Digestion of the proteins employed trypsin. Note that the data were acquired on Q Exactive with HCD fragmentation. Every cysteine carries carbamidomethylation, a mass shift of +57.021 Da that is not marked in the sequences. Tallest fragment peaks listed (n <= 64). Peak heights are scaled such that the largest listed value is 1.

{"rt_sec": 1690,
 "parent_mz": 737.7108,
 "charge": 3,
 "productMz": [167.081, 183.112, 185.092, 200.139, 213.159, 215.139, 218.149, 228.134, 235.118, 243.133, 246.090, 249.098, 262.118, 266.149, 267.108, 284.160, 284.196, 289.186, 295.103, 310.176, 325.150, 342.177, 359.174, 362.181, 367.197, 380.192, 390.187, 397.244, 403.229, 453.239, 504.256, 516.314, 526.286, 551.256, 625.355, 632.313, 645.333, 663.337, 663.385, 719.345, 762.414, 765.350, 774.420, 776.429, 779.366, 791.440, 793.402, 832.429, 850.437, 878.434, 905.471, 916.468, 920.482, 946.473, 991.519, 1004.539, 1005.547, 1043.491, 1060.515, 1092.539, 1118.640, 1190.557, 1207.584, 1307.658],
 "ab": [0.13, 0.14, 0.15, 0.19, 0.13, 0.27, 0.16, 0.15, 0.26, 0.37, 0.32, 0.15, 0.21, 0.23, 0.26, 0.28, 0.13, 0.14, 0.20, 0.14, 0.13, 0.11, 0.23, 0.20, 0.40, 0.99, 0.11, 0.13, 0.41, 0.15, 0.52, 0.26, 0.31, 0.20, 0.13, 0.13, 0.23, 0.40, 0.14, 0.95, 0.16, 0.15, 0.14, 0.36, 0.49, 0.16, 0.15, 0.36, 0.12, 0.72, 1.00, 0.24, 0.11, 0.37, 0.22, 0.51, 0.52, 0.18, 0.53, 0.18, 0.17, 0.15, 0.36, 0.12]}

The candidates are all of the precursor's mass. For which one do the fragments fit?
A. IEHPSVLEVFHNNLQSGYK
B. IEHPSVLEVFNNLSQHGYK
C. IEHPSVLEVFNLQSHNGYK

B

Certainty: confident
Ions assigned:
ion	m/z
y2+	310.176
y3+	367.197
y4+	504.256
y5+	632.313
y6+	719.345
y7+	832.429
y8+	946.473
y9+	1060.515
y10+	1207.584
y16++	916.468
b2+	243.133
b3+	380.192
b7+	776.429
b8+	905.471
b8++	453.239
b9+	1004.539
y9-NH3+	1043.491
y10-NH3+	1190.557
b3-H2O+	362.181
b6-H2O+	645.333
a2+	215.139
int. PS-H2O	167.081
int. PS	185.092
int. NL-CO	200.139
int. VL	213.159
int. NL	228.134
int. HP	235.118
int. EH-H2O	249.098
int. FN	262.118
int. PSV-H2O	266.149
int. EH	267.108
int. PSV	284.160
int. NNL	342.177
int. PSVL	397.244
int. PSVLE	526.286
int. PSVLEV	625.355
b9+ isotope	1005.547